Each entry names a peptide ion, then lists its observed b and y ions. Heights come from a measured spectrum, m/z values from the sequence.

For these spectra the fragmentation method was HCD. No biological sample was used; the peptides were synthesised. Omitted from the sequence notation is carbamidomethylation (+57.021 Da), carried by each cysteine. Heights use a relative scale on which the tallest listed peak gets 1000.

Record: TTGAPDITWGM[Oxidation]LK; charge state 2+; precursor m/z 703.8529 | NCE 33
147.113 | 50 <y1>;
203.103 | 350 <b2>;
260.124 | 660 <b3>;
260.197 | 50 <y2>;
331.161 | 280 <b4>;
407.232 | 60 <y3>;
464.254 | 270 <y4>;
538.776 | 530 <y9^2+>;
574.294 | 30 <y10^2+>;
650.333 | 270 <y5>;
656.325 | 20 <b7>;
751.381 | 410 <y6>;
864.465 | 220 <y7>;
979.492 | 160 <y8>;
1076.544 | 1000 <y9>;
1147.582 | 40 <y10>;
1204.603 | 210 <y11>

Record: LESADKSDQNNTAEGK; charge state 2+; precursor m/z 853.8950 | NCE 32
147.113 | 163 <y1>;
204.134 | 954 <y2>;
243.134 | 698 <b2>;
330.166 | 233 <b3>;
333.177 | 442 <y3>;
401.203 | 70 <b4>;
404.214 | 442 <y4>;
505.262 | 279 <y5>;
516.230 | 233 <b5>;
596.284 | 233 <y11^2+>;
601.768 | 47 <b11^2+>;
619.305 | 163 <y6>;
644.325 | 116 <b6>;
652.292 | 116 <b12^2+>;
653.797 | 209 <y12^2+>;
689.316 | 186 <y13^2+>;
731.357 | 140 <b7>;
732.832 | 1000 <y14^2+>;
733.348 | 651 <y7>;
797.353 | 256 <y15^2+>;
846.384 | 279 <b8>;
861.406 | 279 <y8>;
974.443 | 140 <b9>;
976.433 | 302 <y9>;
1063.465 | 907 <y10>;
1088.485 | 93 <b10>;
1191.560 | 302 <y11>;
1202.528 | 93 <b11>;
1303.576 | 47 <b12>;
1306.587 | 233 <y12>;
1374.613 | 70 <b13>;
1377.624 | 70 <y13>;
1464.656 | 163 <y14>;
1503.656 | 116 <b14>

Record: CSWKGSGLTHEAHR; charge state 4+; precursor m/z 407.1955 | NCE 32
156.593 | 20 <y2^2+>;
175.119 | 620 <y1>;
192.111 | 30 <y3^2+>;
248.070 | 150 <b2>;
312.178 | 190 <y2>;
325.162 | 600 <y5^2+>;
375.686 | 540 <y6^2+>;
383.215 | 650 <y3>;
398.211 | 130 <y11^3+>;
432.228 | 130 <y7^2+>;
434.149 | 20 <b3>;
460.237 | 80 <y12^3+>;
460.738 | 340 <y8^2+>;
489.248 | 110 <y13^3+>;
504.254 | 230 <y9^2+>;
512.258 | 1000 <y4>;
532.765 | 740 <y10^2+>;
596.813 | 400 <y11^2+>;
649.316 | 520 <y5>;
750.364 | 380 <y6>;
763.319 | 20 <b7>;
876.403 | 30 <b8>;
920.470 | 30 <y8>;
1064.523 | 20 <y10>

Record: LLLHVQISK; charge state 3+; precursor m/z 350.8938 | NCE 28
147.113 | 130 <y1>;
227.175 | 90 <b2>;
234.145 | 190 <y2>;
347.229 | 90 <y3>;
356.211 | 1000 <y6^2+>;
412.753 | 330 <y7^2+>;
469.295 | 160 <y8^2+>;
475.287 | 140 <y4>;
477.318 | 10 <b4>;
574.356 | 440 <y5>;
704.445 | 50 <b6>;
711.415 | 320 <y6>;
824.499 | 40 <y7>

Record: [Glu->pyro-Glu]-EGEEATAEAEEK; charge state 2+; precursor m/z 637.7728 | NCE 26
147.113 | 110 <y1>;
169.061 | 50 <b2>;
276.155 | 150 <y2>;
298.103 | 320 <b3>;
405.198 | 110 <y3>;
427.146 | 420 <b4>;
476.235 | 320 <y4>;
498.183 | 220 <b5>;
599.231 | 190 <b6>;
605.278 | 390 <y5>;
676.315 | 680 <y6>;
777.362 | 1000 <y7>;
799.310 | 30 <b8>;
848.400 | 440 <y8>;
977.442 | 60 <y9>

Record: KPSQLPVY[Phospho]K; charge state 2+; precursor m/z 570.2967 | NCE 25
147.113 | 170 <y1>;
226.155 | 920 <b2>;
313.187 | 20 <b3>;
326.195 | 10 <b6^2+>;
390.142 | 320 <y2>;
441.246 | 60 <b4>;
489.211 | 20 <y3>;
506.249 | 730 <y8^2+>;
554.330 | 360 <b5>;
586.264 | 810 <y4>;
651.382 | 20 <b6>;
699.348 | 230 <y5>;
750.451 | 300 <b7>;
827.406 | 50 <y6>;
914.438 | 1000 <y7>;
993.481 | 240 <b8>;
1011.491 | 640 <y8>

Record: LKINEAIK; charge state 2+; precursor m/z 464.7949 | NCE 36
147.113 | 1000 <y1>;
242.186 | 100 <b2>;
260.197 | 330 <y2>;
331.234 | 460 <y3>;
355.270 | 20 <b3>;
408.253 | 40 <y7^2+>;
460.277 | 520 <y4>;
469.313 | 120 <b4>;
598.356 | 70 <b5>;
669.393 | 310 <b6>;
782.477 | 20 <b7>;
815.499 | 460 <y7>

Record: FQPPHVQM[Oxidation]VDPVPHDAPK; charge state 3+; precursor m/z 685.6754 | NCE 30
147.113 | 80 <y1>;
244.166 | 210 <y2>;
276.134 | 540 <b2>;
315.203 | 150 <y3>;
332.674 | 170 <y6^2+>;
430.230 | 100 <y4>;
430.735 | 40 <y8^2+>;
567.289 | 70 <y5>;
611.300 | 30 <y11^2+>;
664.341 | 1000 <y6>;
763.410 | 20 <y7>;
793.393 | 160 <y14^2+>;
841.920 | 50 <y15^2+>;
860.462 | 500 <y8>;
890.446 | 910 <y16^2+>;
975.489 | 90 <y9>;
1074.558 | 30 <y10>;
1195.556 | 30 <b10>

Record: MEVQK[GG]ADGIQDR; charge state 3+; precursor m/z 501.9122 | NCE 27
175.119 | 120 <y1>;
209.606 | 20 <y3^2+>;
261.090 | 1000 <b2>;
266.148 | 40 <y4^2+>;
290.146 | 130 <y2>;
294.659 | 20 <y5^2+>;
352.172 | 30 <y6^2+>;
360.159 | 190 <b3>;
365.681 | 60 <b5^2+>;
418.204 | 810 <y3>;
458.713 | 70 <b7^2+>;
487.224 | 30 <b8^2+>;
488.217 | 120 <b4>;
508.760 | 370 <y8^2+>;
531.289 | 160 <y4>;
572.789 | 310 <y9^2+>;
588.310 | 840 <y5>;
622.323 | 730 <y10^2+>;
686.844 | 290 <y11^2+>;
703.337 | 930 <y6>;
730.355 | 60 <b5>;
774.374 | 570 <y7>;
801.392 | 40 <b6>;
916.419 | 20 <b7>;
973.441 | 50 <b8>;
1016.512 | 240 <y8>;
1144.571 | 20 <y9>

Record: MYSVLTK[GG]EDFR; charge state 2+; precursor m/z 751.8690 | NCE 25
175.119 | 200 <y1>;
295.111 | 230 <b2>;
322.187 | 300 <y2>;
382.143 | 150 <b3>;
481.212 | 90 <b4>;
511.767 | 120 <y7^2+>;
566.257 | 150 <y4>;
594.296 | 80 <b5>;
604.817 | 380 <y9^2+>;
686.349 | 140 <y10^2+>;
695.343 | 210 <b6>;
808.395 | 270 <y5>;
909.442 | 1000 <y6>;
1022.527 | 900 <y7>;
1121.595 | 190 <y8>;
1181.551 | 170 <b9>;
1208.627 | 530 <y9>

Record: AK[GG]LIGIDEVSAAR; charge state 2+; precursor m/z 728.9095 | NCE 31
175.119 | 50 <y1>;
246.156 | 20 <y2>;
314.182 | 200 <b2>;
317.193 | 20 <y3>;
404.225 | 60 <y4>;
427.266 | 280 <b3>;
503.294 | 60 <y5>;
540.350 | 130 <b4>;
597.372 | 40 <b5>;
632.336 | 130 <y6>;
693.391 | 40 <y12^2+>;
710.456 | 40 <b6>;
747.363 | 240 <y7>;
860.447 | 110 <y8>;
917.469 | 1000 <y9>;
1030.553 | 660 <y10>;
1143.637 | 630 <y11>